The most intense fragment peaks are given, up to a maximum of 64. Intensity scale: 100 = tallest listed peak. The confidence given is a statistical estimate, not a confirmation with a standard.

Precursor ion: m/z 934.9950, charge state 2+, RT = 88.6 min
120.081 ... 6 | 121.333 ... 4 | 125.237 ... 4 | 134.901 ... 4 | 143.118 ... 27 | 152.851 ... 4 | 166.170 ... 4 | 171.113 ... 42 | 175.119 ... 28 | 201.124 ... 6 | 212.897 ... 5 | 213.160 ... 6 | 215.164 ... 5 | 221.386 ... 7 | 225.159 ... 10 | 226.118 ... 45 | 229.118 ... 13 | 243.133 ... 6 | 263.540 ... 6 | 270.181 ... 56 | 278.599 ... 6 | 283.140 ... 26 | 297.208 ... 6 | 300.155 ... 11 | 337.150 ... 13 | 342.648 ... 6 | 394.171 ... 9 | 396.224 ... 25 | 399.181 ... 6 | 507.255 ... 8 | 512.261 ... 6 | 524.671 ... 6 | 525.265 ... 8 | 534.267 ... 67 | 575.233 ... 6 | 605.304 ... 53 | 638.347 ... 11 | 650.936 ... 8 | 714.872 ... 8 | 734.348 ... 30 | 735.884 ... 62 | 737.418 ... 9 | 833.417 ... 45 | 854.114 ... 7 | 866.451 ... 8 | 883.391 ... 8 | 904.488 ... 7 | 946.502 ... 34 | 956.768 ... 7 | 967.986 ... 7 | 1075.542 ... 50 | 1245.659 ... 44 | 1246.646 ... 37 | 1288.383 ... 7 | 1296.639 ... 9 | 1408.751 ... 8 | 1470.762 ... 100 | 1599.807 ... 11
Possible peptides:
  GIVEPQGIELVEAPFDR [99%]
Modified residues: none; Elemental formula: C84H133N21O27; Mass error: +4.0 ppm; Source protein: Probable glycine dehydrogenase (decarboxylating) subunit 1 (gcvPA, A0A2K8UD44); Precursor neutral mass: 1867.975 Da; Residues whose order the peaks leave open: G1-I2, P5-Q6, G7-I8, P14-D16
Explained peaks:
  120.081 immonium F
  143.118 a2
  171.113 b2
  175.119 y1
  201.124 internal-VE-CO
  213.160 internal-IV
  226.118 internal-PQ
  229.118 internal-VE
  243.133 internal-IE
  270.181 b3
  283.140 internal-PQG
  300.155 internal-GIE
  396.224 internal-PQGI
  525.265 internal-PQGIE
  534.267 y4
  605.304 y5
  638.347 internal-PQGIEL
  734.348 y6
  735.884 y13^2+
  833.417 y7
  946.502 y8
  1075.542 y9
  1245.659 y11
  1470.762 y13
  1599.807 y14

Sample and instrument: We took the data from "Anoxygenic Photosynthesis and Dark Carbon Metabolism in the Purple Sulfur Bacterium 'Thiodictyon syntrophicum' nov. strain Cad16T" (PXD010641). In terms of species, the sample is from Candidatus Thiodictyon syntrophicum str. Cad16. Sample conditions: strain: Cad16T; genome: GCA_002813775.1; material: cells from in situ dialysis bag culture; medium: autotrophic Pfennig's medium II; setting: Lake Cadagno chemocline, in situ. The digest was prepared with trypsin. MS instrument: Q Exactive | fragmentation: HCD.